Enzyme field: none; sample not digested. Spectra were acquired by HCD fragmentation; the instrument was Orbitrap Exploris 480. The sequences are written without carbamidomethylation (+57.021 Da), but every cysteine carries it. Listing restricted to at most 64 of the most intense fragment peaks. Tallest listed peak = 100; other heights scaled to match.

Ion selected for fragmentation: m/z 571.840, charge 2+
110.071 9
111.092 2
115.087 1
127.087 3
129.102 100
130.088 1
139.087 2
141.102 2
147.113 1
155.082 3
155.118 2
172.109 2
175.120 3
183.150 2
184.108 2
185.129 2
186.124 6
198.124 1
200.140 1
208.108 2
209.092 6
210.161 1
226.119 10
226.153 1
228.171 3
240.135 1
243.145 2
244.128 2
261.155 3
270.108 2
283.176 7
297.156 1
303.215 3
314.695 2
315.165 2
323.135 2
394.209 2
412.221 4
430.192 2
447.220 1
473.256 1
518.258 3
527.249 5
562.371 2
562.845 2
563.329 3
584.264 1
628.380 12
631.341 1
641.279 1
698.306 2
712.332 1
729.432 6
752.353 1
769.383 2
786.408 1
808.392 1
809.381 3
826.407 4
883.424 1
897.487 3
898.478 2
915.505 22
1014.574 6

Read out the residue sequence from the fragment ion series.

The 2+ precursor at m/z 571.840 corresponds to a neutral mass of 1141.665 Da.

The y series goes from the C-terminus, and its starting value is water plus a proton (19.018):
y1 175.120: +156.102 = R
y2 303.215: +128.095 = K
y? 628.380: +325.165 = a gap of unknown composition
y? 729.432: +101.052 = T
y? 915.505: +186.073 = W
y? 1014.574: +99.069 = V
Mass difference, last y ion to MH+: 128.10 = K

Result: KVWT<gap 325.165>KR, incomplete where a mass is shown.

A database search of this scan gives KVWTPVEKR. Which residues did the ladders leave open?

The gap of 325.165 is PVE, calculated 325.164.
Calculated mass 1141.661 Da; observed 1141.665 Da.

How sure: 99%
Peak assignments: 175.12 (y1), 303.22 (y2), 628.38 (y5), 314.70 (y5^2), 729.43 (y6), 915.51 (y7), 1014.57 (y8), 228.17 (b2), 898.48 (y7-17), 210.16 (b2-18), 412.22 (b7-17^2), 563.33 (precursor-17^2)